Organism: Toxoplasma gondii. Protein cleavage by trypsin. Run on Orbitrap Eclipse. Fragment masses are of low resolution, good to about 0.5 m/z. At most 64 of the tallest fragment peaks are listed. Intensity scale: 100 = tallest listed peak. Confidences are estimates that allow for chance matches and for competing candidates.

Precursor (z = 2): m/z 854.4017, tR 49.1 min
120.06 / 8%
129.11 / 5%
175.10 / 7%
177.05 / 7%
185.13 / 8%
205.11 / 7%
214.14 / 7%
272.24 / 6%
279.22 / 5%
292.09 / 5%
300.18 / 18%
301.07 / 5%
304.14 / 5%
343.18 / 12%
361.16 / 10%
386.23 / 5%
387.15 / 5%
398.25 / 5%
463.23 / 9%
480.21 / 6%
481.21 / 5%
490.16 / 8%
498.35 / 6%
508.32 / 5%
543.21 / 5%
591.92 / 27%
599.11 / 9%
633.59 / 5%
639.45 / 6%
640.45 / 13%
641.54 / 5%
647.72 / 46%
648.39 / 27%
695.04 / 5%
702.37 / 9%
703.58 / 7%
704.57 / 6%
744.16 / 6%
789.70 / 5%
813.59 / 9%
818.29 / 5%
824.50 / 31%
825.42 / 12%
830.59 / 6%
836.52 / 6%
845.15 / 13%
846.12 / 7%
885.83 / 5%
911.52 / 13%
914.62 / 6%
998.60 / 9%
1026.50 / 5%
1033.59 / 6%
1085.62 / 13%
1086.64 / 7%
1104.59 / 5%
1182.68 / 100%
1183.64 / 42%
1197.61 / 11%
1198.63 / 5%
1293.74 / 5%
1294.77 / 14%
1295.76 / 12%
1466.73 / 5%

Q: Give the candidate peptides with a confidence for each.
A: GFSSFPSSSPSPPSSPR 99%

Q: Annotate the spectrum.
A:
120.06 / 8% imm(F)
129.11 / 5% unassigned
175.10 / 7% y1
177.05 / 7% unassigned
185.13 / 8% unassigned
205.11 / 7% b2
214.14 / 7% unassigned
272.24 / 6% y2
279.22 / 5% unassigned
292.09 / 5% b3
300.18 / 18% unassigned
301.07 / 5% unassigned
304.14 / 5% unassigned
343.18 / 12% unassigned
361.16 / 10% b4-H2O
386.23 / 5% unassigned
387.15 / 5% unassigned
398.25 / 5% unassigned
463.23 / 9% unassigned
480.21 / 6% unassigned
481.21 / 5% unassigned
490.16 / 8% unassigned
498.35 / 6% a5
508.32 / 5% b5-H2O
543.21 / 5% unassigned
591.92 / 27% y12^2
599.11 / 9% unassigned
633.59 / 5% unassigned
639.45 / 6% unassigned
640.45 / 13% y6
641.54 / 5% y6 isotope
647.72 / 46% unassigned
648.39 / 27% unassigned
695.04 / 5% unassigned
702.37 / 9% unassigned
703.58 / 7% unassigned
704.57 / 6% unassigned
744.16 / 6% unassigned
789.70 / 5% unassigned
813.59 / 9% unassigned
818.29 / 5% unassigned
824.50 / 31% y8
825.42 / 12% y8 isotope
830.59 / 6% unassigned
836.52 / 6% unassigned
845.15 / 13% unassigned
846.12 / 7% unassigned
885.83 / 5% unassigned
911.52 / 13% y9
914.62 / 6% unassigned
998.60 / 9% y10
1026.50 / 5% unassigned
1033.59 / 6% unassigned
1085.62 / 13% y11
1086.64 / 7% y11 isotope
1104.59 / 5% unassigned
1182.68 / 100% y12
1183.64 / 42% y12 isotope
1197.61 / 11% unassigned
1198.63 / 5% unassigned
1293.74 / 5% unassigned
1294.77 / 14% unassigned
1295.76 / 12% unassigned
1466.73 / 5% unassigned

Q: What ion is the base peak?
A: For m/z 1182.68, the assignment is y12: the last 12 residues (PSSSPSPPSSPR), charge 1+.